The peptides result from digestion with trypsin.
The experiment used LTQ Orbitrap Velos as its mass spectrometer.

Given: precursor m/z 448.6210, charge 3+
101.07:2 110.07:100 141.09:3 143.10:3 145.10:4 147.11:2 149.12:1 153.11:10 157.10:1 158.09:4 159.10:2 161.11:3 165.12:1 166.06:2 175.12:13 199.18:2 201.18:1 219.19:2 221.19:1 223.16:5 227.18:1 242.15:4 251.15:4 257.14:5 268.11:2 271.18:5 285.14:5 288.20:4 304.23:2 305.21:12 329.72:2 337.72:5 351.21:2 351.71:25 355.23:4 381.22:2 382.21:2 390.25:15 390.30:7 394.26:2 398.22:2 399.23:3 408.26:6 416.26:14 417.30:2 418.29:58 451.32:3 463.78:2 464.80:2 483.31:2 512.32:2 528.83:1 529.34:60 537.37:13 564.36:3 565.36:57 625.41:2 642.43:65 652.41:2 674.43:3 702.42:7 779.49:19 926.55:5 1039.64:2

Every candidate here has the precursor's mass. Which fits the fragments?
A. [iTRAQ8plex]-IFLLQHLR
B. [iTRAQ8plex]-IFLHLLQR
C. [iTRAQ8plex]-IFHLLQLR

Result: C, [iTRAQ8plex]-IFHLLQLR. Counting the matched b and y ions gives 9 for A, 11 for B and 16 for C.

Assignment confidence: confident
Ion assignments:
imm Q 101.07
imm H 110.07
y1-NH3 158.09
y1 175.12
int LL-CO 199.18
int HL-CO 223.16
int LL 227.18
int LQ 242.15
int HL 251.15
int FH-CO 257.14
y2-NH3 271.18
int FH 285.14
y2 288.20
cleaved tag 305.21
b3++ 351.71
int LLQ 355.23
y6++ 390.25
a1 390.30
int FHL 398.22
y3-NH3 399.23
b4++ 408.26
y3 416.26
b1 418.29
y7++ 463.78
b5++ 464.80
y4-NH3 512.32
b6++ 528.83
y4 529.34
a2 537.37
b2 565.36
y5-NH3 625.41
y5 642.43
a3 674.43
b3 702.42
y6 779.49
y7 926.55